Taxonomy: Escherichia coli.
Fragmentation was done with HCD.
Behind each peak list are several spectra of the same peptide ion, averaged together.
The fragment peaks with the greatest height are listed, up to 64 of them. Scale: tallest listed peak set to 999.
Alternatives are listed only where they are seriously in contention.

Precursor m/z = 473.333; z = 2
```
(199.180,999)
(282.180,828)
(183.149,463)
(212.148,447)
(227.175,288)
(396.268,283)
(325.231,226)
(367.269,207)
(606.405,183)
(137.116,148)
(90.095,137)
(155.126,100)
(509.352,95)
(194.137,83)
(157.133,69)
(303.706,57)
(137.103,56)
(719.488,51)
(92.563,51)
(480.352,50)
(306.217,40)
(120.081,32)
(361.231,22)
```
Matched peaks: y1 +K[Label:13C(6)15N(2)] at 155.13; y2 +G at 212.15; y3 +I at 325.23; y4 +A at 396.27; y5 +L at 509.35; y6 +P at 606.41; y6 2+ at 303.71; y7 +L at 719.49; b2 +LI at 227.18; y1-H2O at 137.12; y2-H2O at 194.14; a2 at 199.18; internal-PLA at 282.18
Peptide call: LILPLAIGK[Label:13C(6)15N(2)] - almost certain, 99%
Formula: C40[13C]6H84N8[15N]2O10; Calculated monoisotopic mass: 944.6514 Da; Matched intensity: 77%; Bond coverage: 7 of 8; Species: Escherichia coli; Residues the ladder does not order: none